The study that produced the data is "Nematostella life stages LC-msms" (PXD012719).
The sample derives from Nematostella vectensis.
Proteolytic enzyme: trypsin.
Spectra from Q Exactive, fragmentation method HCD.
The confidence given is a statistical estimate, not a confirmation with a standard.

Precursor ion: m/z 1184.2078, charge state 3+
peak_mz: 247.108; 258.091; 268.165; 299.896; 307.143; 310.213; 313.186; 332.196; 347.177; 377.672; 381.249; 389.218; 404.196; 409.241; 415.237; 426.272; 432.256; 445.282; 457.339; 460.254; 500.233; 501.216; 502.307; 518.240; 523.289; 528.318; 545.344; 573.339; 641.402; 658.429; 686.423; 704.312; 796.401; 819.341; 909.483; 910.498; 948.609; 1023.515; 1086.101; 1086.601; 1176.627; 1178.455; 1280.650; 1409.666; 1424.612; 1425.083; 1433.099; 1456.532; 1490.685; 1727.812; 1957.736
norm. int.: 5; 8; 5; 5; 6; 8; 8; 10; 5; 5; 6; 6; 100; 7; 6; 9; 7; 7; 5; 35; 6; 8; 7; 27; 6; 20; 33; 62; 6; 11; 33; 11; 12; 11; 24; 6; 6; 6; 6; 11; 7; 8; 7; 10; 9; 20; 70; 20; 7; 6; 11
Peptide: GALAFLIPPITNC[Carbamidomethyl]LINQEEYDDEDDWNPC[Carbamidomethyl]K (90%)
Modified residues: carbamidomethylation on C13 and carbamidomethylation on C29
Bond coverage: 10 of 29
Source protein: Importin N-terminal domain-containing protein (NEMVEDRAFT_v1g182805, A7RWP4)
Location: 316-345
Organism: Nematostella vectensis
Measured neutral mass: 3549.602 Da
Residues whose order the peaks leave open: G1-A4, P8-E19, Y20-D24, C29-K30
Fragment ions:
m/z 307.143: y2
m/z 404.196: y3
m/z 518.240: y4
m/z 704.312: y5
m/z 819.341: y6
m/z 1456.532: y11
m/z 1433.099: y23++
m/z 313.186: b4
m/z 460.254: b5
m/z 573.339: b6
m/z 686.423: b7
m/z 501.216: y4-NH3
m/z 545.344: a6
m/z 658.429: a7
m/z 258.091: int PC[Carbamidomethyl]
m/z 332.196: int LAF
m/z 409.241: int PPIT
m/z 445.282: int LAFL
m/z 523.289: int PPITN